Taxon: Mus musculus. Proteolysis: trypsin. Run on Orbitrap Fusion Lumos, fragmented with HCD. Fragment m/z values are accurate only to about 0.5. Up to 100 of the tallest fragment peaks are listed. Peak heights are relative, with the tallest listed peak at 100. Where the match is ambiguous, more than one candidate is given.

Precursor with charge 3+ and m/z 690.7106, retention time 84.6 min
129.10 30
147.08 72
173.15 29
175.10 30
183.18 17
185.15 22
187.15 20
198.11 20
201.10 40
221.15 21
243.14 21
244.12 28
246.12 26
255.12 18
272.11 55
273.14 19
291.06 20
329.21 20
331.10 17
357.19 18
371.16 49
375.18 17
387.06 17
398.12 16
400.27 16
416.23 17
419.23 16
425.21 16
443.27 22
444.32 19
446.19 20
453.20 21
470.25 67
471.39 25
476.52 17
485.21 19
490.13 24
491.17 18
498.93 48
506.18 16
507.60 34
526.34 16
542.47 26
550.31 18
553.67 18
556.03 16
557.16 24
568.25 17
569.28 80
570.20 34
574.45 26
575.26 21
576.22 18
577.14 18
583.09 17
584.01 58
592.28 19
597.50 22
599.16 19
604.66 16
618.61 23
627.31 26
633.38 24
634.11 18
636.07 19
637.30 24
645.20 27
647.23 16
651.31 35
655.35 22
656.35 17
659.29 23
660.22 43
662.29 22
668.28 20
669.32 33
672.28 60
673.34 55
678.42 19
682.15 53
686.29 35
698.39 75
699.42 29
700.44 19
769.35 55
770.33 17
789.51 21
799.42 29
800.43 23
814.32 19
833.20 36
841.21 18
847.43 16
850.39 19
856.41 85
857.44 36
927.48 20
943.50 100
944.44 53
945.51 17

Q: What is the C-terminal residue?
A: That is arginine (R).

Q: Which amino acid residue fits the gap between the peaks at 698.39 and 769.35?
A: Here the gap is 70.96, a match for alanine (A) with its residue mass of 71.04.

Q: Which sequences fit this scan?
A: GGKTVNELQSLSSAEVVVPR, probability 99%

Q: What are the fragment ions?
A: 175.10 y1, 272.11 y2, 371.16 y3, 470.25 y4, 569.28 y5, 698.39 y6, 769.35 y7, 856.41 y8, 943.50 y9, 814.32 y15²⁺, 243.14 b3, 443.27 b5, 557.16 b6, 686.29 b7, 799.42 b8, 400.27 b8²⁺, 927.48 b9, 507.60 b10²⁺, 651.31 b13²⁺, 850.39 b17²⁺, 255.12 y2-NH3, 453.20 y4-NH3, 425.21 b5-H2O, 668.28 b7-H2O, 471.39 y4+i, 570.20 y5+i, 699.42 y6+i, 770.33 y7+i, 857.44 y8+i, 944.44 y9+i

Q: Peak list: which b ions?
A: b3, b5, b6, b7, b8, b9, b10, b13 and b17.

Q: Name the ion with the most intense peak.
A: What appears at m/z 943.50 is y9, namely the last 9 residues (SSAEVVVPR), charge 1+.

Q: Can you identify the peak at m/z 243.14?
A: m/z 243.14, ion b3, the first 3 residues (GGK), charge 1+.